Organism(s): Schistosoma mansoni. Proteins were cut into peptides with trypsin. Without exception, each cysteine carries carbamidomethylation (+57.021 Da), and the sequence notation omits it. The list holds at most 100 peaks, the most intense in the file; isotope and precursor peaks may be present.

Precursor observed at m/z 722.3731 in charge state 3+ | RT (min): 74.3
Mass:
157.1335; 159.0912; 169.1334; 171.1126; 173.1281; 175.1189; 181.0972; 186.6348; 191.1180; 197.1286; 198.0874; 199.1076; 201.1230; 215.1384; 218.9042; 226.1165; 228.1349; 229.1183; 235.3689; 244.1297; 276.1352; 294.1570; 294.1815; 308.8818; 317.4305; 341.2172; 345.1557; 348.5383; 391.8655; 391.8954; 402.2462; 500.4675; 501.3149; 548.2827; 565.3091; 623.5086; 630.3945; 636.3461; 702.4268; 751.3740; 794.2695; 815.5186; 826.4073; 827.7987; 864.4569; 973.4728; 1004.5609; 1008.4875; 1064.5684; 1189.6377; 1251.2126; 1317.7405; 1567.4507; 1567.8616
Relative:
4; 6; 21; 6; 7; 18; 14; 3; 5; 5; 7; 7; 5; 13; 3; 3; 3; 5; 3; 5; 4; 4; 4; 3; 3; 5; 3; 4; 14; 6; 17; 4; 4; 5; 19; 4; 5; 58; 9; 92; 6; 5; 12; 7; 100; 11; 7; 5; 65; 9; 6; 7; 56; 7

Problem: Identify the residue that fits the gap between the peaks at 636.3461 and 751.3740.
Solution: The step is 115.0279; aspartate (D) has residue mass 115.0269 and matches it.

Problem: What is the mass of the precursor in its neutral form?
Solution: Neutral mass = 3 × (m/z − 1.00728) = 2164.097 Da.

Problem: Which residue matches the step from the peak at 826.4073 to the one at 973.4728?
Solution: Peak-to-peak difference 147.0655; matches phenylalanine (F), residue mass 147.0684.

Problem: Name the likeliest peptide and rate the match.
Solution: TNKFTYAFQSIIDAYGVAR (prob. 0.99)

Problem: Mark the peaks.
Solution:
ion	m/z
y8	864.4569
y7	751.3740
y10	1064.5684
y6	636.3461
y5	565.3091
y1	175.1189
y4	402.2462
b7	826.4073
b8	973.4728
b2-H2O	198.0874
SI-CO internal	173.1281
VA internal	171.1126
SI internal	201.1230
ID internal	229.1183
y5-NH3	548.2827
FQ internal	276.1352
GVA internal	228.1349

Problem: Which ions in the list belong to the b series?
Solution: b7 and b8.